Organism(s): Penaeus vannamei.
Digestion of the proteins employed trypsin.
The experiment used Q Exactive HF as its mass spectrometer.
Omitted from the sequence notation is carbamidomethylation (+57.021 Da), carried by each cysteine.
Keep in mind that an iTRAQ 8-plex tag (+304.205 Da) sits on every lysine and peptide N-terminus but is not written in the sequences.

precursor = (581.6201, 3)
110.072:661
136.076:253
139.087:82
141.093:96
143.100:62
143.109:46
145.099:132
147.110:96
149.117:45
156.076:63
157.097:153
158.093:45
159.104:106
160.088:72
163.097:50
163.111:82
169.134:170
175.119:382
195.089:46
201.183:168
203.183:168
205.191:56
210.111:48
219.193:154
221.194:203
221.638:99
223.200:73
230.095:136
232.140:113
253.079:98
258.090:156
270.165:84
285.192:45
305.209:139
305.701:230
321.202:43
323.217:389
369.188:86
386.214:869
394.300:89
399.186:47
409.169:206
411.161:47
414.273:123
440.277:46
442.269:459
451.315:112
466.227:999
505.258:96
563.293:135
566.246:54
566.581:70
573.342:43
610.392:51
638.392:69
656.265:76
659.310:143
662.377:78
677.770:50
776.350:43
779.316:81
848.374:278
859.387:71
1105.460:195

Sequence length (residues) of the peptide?
The peptide is 12 residues long.

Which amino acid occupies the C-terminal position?
R (arginine).

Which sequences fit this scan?
HPVPCPMDCAVR
Reliability: secure

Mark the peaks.
175.119 y1 +R, 505.258 y4 +CAV, 848.374 y7 +PMD, 1105.460 y9 +PC, 442.269 b1 +H, 221.638 b1^2, 270.165 b2^2 +P, 638.392 b3 +V, 158.093 y1-17, 414.273 a1, 610.392 a3, 110.072 Imm-H

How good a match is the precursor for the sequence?
Against the calculated m/z of 581.6196, the error is +0.9 ppm.